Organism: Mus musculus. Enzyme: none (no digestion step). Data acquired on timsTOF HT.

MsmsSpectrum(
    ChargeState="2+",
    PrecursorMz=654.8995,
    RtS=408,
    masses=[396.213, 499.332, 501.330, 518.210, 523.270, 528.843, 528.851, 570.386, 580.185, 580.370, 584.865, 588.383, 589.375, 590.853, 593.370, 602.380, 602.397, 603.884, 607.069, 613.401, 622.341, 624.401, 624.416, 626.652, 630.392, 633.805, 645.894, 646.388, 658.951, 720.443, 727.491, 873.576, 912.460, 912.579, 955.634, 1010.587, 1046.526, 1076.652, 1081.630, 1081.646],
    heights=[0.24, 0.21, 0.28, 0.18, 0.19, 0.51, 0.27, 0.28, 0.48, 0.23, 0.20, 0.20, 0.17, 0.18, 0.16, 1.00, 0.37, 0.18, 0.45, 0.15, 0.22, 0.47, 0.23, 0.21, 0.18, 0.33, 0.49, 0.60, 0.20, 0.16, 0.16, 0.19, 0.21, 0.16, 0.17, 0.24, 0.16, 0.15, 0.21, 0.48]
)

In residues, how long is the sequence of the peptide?
The peptide is 11 residues long.

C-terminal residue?
Serine, written S.

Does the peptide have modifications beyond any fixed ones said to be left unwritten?
None to report.

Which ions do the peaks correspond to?
1081.63 is y9; 590.85 is y10++ +V; 613.40 is b5; 955.63 is b8 +LKT; 528.84 is b9++ +T; 602.38 is b10++ +F; 593.37 is b10-H2O++; 645.89 is p-H2O++; 646.39 is p-NH3++

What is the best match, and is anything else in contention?
  KVKEKLKTTFS (99%)

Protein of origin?
Apolipoprotein C-I (Apoc1, P34928), residues 78 to 88.